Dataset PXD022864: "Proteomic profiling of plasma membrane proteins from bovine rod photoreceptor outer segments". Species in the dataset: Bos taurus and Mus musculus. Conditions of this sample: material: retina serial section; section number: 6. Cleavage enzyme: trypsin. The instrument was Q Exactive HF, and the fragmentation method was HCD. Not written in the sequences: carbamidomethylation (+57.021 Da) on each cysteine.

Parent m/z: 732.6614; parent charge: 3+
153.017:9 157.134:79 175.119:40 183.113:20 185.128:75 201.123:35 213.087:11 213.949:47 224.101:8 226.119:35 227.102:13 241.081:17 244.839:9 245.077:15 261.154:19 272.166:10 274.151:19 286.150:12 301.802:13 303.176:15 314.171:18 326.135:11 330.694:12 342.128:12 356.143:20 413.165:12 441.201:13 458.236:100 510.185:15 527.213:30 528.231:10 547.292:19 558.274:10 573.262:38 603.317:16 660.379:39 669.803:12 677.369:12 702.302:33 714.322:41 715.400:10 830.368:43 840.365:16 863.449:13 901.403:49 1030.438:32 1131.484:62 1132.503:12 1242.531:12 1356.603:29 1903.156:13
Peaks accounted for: a2+ at 157.134, y1+ at 175.119, b2+ at 185.128, int. PQ at 226.119, int. EP at 227.102, int. EN[Deamidated] at 245.077, y2-H2O+ at 286.150, b3+ at 314.171, int. EPE at 356.143, int. PEEG at 413.165, y4-NH3+ at 441.201, y4+ at 458.236, int. PEEGN at 527.213, y5+ at 573.262, y12-H2O++ at 669.803, y6+ at 702.302, y7+ at 830.368, b8+ at 840.365, y8+ at 901.403, y9+ at 1030.438, y10+ at 1131.484, y11-NH3+ at 1242.531, y12+ at 1356.603
What it could be:
  ALEPEEGNPQTEAQEN[Deamidated]GPER 99%
Mods: deamidation on N16; Elemental formula: C89H138N26O39; Error: +0.4 ppm; Share of listed intensity explained: 62%; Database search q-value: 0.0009; Protein match: 17S U2 SnRNP complex component HTATSF1 (Htatsf1, Q8BGC0); Protein's organism: Mus musculus; Measured neutral mass: 2194.962 Da